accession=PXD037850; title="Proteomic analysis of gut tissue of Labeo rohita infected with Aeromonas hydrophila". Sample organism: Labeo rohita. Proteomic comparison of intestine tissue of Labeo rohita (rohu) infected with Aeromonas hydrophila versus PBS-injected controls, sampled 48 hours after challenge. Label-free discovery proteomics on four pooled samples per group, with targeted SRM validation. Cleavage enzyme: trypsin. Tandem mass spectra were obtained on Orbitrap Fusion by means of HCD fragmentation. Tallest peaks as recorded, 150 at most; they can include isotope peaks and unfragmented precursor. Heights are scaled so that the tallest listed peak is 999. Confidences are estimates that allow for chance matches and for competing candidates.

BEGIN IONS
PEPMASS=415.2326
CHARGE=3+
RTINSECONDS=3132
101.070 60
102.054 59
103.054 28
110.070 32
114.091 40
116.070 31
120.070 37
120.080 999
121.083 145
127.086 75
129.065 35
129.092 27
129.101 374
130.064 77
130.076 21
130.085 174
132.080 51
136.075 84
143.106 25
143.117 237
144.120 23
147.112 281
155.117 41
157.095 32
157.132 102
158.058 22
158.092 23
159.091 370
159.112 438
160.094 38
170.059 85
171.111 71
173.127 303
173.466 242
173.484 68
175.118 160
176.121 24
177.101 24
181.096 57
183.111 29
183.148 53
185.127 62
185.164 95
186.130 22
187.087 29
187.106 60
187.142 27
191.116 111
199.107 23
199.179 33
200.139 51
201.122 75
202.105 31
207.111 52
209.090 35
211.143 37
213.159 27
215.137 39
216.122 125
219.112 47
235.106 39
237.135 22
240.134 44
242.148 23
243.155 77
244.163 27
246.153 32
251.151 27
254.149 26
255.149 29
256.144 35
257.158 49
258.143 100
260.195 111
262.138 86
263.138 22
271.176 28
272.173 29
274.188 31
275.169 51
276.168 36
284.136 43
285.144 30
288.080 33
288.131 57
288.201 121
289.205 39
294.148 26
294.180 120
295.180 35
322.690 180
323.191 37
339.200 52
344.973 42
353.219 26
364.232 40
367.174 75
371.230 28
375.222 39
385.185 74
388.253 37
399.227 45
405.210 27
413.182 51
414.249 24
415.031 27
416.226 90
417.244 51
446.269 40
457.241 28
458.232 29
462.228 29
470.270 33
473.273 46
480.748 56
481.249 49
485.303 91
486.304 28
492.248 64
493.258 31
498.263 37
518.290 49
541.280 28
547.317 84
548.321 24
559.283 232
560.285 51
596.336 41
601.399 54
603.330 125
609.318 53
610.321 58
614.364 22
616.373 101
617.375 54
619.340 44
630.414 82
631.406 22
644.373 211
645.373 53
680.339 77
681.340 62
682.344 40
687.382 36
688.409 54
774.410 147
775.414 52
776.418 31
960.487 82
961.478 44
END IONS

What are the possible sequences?
- IAVWSKPWEK 0.99

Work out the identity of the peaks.
129.101: y1-H2O+; 159.091: imm W; 147.112: y1+; 559.283: y4+; 130.085: y1-NH3+; 774.410: y6+; 157.132: a2+; 258.143: y2-H2O+; 960.487: y7+; 185.127: b2+; 102.054: imm E; 480.748: y7++; 775.414: y6+ isotope; 560.285: y4+ isotope; 481.249: y7++ isotope; 160.094: imm W isotope; 687.382: y5+; 470.270: b4+; 776.418: y6+ 2nd isotope; 462.228: y3+; 186.130: b2+ isotope

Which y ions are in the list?
y1, y3, y4, y5, y6 and y7.